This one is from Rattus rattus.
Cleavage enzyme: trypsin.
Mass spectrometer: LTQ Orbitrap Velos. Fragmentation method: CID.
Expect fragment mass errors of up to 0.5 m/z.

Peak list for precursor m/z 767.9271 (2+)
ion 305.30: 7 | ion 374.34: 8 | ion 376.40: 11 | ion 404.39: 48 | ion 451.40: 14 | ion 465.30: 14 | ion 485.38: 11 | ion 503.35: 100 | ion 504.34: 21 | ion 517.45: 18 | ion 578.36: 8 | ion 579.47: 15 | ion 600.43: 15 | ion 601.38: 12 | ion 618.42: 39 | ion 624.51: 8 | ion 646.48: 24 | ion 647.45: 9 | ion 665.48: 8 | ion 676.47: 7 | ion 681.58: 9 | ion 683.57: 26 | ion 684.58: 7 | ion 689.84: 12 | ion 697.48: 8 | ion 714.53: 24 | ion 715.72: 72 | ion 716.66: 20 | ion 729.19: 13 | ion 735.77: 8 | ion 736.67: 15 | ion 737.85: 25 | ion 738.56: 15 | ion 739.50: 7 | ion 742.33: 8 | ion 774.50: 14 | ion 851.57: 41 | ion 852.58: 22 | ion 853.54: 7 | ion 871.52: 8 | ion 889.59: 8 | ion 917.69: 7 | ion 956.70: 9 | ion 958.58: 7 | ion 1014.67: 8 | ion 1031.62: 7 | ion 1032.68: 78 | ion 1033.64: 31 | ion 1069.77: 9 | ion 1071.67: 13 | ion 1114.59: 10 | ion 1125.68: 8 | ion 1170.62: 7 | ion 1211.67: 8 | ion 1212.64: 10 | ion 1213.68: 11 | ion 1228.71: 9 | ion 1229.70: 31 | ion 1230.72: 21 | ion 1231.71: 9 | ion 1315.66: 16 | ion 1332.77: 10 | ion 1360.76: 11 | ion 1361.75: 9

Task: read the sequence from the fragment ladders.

Neutral mass 1533.840 Da (precursor m/z 767.9271, 2+).

y series, read from the C-terminus, starting from water plus a proton (19.018):
y? 503.35: +484.33 = an unresolved gap
y? 618.42: +115.07 = D
y? 774.50: +156.08 = R
y? 889.59: +115.09 = D
Beyond the last y ion, up to the whole peptide (MH+): 645.26 = an unresolved gap

Stepping through the b ions from the N-terminus, beginning from a proton (1.007):
b1 404.39: +403.38 = V with the terminal +304.21
b2 517.45: +113.06 = L/I
b3 646.48: +129.03 = E
b5 917.69: +271.21 = a mass that would fit D + R
b6 1032.68: +114.99 = D
b? 1360.76: +328.08 = an unresolved gap
Final b -> MH+ less water: 156.08 = R

Putting the steps together: [iTRAQ8plex]-VLEDRD<328.08>R. This is not a full sequence. L = Leu or Ile.

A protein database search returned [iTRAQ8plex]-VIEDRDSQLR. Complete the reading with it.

SQL accounts for the 328.08 gap (calc. 328.175).
The whole peptide comes to 1533.842 Da, against 1533.840 measured.

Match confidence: 0.99
Annotated peaks: 376.40 a1, 404.39 b1, 485.38 y4-18, 503.35 y4, 504.34 y4 isotope, 517.45 b2, 600.43 y5-18, 618.42 y5, 624.51 b8^2+, 646.48 b3, 647.45 b3 isotope, 774.50 y6, 871.52 y7-18, 889.59 y7, 917.69 b5, 1014.67 b6-18, 1032.68 b6, 1033.64 b6 isotope, 1114.59 y9-17, 1229.70 b8-18, 1332.77 a9, 1360.76 b9, 1361.75 b9 isotope